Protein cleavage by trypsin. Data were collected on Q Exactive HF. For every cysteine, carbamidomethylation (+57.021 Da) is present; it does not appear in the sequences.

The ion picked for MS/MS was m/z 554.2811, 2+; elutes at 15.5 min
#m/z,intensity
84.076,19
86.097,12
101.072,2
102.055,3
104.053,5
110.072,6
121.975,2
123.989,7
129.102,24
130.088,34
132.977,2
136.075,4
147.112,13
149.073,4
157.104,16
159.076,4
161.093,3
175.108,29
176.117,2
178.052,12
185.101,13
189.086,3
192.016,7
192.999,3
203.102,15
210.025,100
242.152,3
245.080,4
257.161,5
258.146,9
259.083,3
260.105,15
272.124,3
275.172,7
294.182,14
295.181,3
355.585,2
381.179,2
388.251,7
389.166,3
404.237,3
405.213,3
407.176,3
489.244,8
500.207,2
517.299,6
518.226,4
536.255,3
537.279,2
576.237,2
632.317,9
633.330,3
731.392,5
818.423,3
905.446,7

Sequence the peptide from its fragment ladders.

The precursor m/z of 554.2811 at charge 2+ translates to a neutral mass of 1106.548 Da.

y series, read from the C-terminus, beginning at water plus a proton (19.018):
y1 147.112: +128.094 = K
y2 275.172: +128.060 = Q
y3 388.251: +113.079 = L/I
y4 517.299: +129.048 = E
y5 632.317: +115.018 = D
y6 731.392: +99.075 = V
y7 818.423: +87.031 = S
y8 905.446: +87.023 = S
Difference between MH+ and the last y ion: 202.11 = maybe T + T

Sequence with mass gaps: (202.11 Da)SSVDELQK. L = Leu or Ile.

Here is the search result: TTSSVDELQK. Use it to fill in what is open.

202.11 = TT (calculated 202.095)
Its calculated mass is 1106.546 Da, and the precursor gives 1106.548.

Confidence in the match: confident, 99%
Ion assignments:
  130.088 y1-NH3
  175.108 a2
  129.102 y1-H2O
  203.102 b2
  147.112 y1
  86.097 immonium L/I
  632.317 y5
  258.146 y2-NH3
  388.251 y3
  275.172 y2
  905.446 y8
  517.299 y4
  731.392 y6
  257.161 y2-H2O
  818.423 y7
  272.124 b3-H2O
  102.055 immonium E
  389.166 int SSVD
  101.072 immonium Q